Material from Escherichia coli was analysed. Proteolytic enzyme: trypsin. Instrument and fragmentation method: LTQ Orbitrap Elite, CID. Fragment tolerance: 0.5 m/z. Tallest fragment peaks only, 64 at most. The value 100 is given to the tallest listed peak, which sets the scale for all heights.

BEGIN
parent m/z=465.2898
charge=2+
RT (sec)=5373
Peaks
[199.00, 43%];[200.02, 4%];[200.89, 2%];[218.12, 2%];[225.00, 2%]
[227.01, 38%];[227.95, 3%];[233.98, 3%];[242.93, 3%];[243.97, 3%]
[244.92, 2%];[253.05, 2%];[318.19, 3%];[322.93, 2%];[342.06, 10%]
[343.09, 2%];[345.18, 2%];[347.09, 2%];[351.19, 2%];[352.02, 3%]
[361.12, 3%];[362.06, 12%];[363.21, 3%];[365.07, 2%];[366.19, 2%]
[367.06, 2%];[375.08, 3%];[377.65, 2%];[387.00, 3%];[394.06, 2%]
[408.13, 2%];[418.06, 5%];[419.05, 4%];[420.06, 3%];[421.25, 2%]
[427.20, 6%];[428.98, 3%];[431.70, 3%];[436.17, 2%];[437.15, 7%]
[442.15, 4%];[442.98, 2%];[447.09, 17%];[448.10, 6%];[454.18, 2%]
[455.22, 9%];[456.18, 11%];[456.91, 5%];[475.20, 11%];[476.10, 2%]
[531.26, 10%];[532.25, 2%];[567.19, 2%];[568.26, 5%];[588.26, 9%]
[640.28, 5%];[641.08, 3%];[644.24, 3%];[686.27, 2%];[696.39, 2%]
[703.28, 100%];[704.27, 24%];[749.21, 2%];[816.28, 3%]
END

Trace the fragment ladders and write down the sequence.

The 2+ precursor at m/z 465.2898 corresponds to a neutral mass of 928.565 Da.

y series, reading in from the C-terminus, initial value water plus a proton (19.018):
y2 233.98: +214.96 = possibly K/Q + S, or N + T
y3 362.06: +128.08 = K/Q
y4 475.20: +113.14 = L/I
y5 588.26: +113.06 = L/I
y6 703.28: +115.02 = D
Taking the last y ion from MH+ leaves 226.29 = possibly E + P, or L/I + L/I

For the b series, read from the N-terminus and start from a proton (1.007):
b2 227.01: +226.00 = possibly E + P, or L/I + L/I
b3 342.06: +115.05 = D
b4 455.22: +113.16 = L/I
b5 568.26: +113.04 = L/I
b6 696.39: +128.13 = K/Q
From the last b ion to the whole peptide (MH+ - H2O): 215.17 = possibly K/Q + S, or N + T

From these steps alone: (226.00 Da)DLL(K/Q)(214.96 Da). Any L could be I.

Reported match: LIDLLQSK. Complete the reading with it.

- LI: calculated 226.168, observed 226.00
- SK: calculated 215.127, observed 214.96
Calculated mass 928.559 Da; observed 928.565 Da.

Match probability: 99%
Peak annotations:
ion	m/z
y2	233.98
y3	362.06
y4	475.20
y5	588.26
y6	703.28
b2	227.01
b3	342.06
b4	455.22
b5	568.26
b6	696.39
b4-H2O	437.15
a2	199.00
a4	427.20
parent-H2O(2+)	456.18
y3 isotope	363.21
y4 isotope	476.10
y6 isotope	704.27